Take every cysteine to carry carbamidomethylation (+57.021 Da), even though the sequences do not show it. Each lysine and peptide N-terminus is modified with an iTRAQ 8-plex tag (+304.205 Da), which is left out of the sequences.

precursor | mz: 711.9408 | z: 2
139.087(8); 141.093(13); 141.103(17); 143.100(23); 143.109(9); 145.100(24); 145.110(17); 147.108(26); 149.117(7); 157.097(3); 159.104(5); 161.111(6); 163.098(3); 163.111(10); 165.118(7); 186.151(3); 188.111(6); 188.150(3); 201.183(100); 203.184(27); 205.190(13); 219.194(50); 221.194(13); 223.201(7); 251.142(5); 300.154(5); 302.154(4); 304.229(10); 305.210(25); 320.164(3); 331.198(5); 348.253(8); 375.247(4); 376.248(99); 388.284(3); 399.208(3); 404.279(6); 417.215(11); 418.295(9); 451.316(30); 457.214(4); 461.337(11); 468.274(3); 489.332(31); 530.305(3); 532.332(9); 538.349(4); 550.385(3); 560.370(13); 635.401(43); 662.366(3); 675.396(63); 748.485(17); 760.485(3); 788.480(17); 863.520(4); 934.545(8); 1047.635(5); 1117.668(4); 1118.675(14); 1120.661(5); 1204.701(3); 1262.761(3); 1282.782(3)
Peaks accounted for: 451.316 (y1 +K) | 538.349 (y2 +S) | 635.401 (y3 +P) | 748.485 (y4 +L) | 934.545 (y6 +AD) | 1047.635 (y7 +I) | 376.248 (b1 +A) | 489.332 (b2 +I) | 560.370 (b3 +A) | 675.396 (b4 +D) | 788.480 (b5 +L) | 348.253 (a1) | 461.337 (a2) | 760.485 (a5) | 300.154 (int IAD) | 305.210 (intact tag)
Peptide call: AIADLPSK
Match confidence: 0.99
Next best: none close
PTMs: only the fixed ones
Formula: C50[13C]14H111N15[15N]2O18
Explained intensity: 42%
Bonds covered: 7 of 7
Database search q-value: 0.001
Protein match: Large ribosomal subunit protein uL10 (rplJ, B0JTA6)
Residues: 130-137
Taxon: Microcystis aeruginosa
Neutral mass: 1421.867 Da
Order taken from the database: none

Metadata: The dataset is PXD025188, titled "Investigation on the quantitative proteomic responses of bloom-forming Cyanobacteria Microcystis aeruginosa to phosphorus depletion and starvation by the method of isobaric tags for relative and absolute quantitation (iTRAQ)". Organism: Microcystis aeruginosa. The protease here was trypsin. Instrument: Q Exactive HF; fragmentation: HCD.